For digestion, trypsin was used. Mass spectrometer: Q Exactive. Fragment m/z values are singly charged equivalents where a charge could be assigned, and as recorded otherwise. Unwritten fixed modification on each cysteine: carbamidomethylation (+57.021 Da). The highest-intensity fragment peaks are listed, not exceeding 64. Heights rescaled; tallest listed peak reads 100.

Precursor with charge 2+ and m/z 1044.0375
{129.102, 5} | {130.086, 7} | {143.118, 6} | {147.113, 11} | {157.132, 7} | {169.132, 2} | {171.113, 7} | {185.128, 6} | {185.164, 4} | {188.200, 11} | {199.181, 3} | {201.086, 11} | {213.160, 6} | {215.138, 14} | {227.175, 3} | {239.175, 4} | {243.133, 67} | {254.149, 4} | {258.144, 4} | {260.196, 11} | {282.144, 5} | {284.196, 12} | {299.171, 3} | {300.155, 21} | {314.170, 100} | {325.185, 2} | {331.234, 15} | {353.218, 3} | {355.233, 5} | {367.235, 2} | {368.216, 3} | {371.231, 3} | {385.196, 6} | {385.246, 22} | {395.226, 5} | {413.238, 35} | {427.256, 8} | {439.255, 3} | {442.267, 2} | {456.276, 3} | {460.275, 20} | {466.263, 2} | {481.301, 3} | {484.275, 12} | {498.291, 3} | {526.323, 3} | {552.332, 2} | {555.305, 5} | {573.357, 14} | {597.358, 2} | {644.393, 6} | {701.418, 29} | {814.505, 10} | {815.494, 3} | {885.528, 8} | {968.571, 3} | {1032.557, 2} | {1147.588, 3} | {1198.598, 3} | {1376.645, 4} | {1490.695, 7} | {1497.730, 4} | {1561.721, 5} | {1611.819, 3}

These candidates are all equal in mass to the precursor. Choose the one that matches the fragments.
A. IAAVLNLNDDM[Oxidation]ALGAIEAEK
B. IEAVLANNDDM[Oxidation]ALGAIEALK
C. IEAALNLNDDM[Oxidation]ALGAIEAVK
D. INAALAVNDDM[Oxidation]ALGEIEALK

Candidate B. Per candidate, the matched b and y ions number 4 for A, 16 for B, 4 for C and 6 for D.

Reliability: 99%
Explained peaks:
- y1-H2O, 129.102
- y1-NH3, 130.086
- int. AV-CO, 143.118
- y1, 147.113
- int. LA-CO, 157.132
- int. AV, 171.113
- int. LA, 185.128
- int. VL-CO, 185.164
- int. EA, 201.086
- int. VL, 213.160
- a2, 215.138
- b2, 243.133
- y2, 260.196
- int. EAV-H2O, 282.144
- int. AVL, 284.196
- int. LAN, 299.171
- int. EAV, 300.155
- b3, 314.170
- y3, 331.234
- int. AVLA, 355.233
- a4, 385.246
- b4-H2O, 395.226
- b4, 413.238
- int. IEAL, 427.256
- y4-H2O, 442.267
- y4, 460.275
- b5, 526.323
- y5, 573.357
- b6, 597.358
- y6, 644.393
- y7, 701.418
- y8, 814.505
- y9, 885.528
- y10-CH4SO, 968.571
- y11, 1147.588
- y14, 1490.695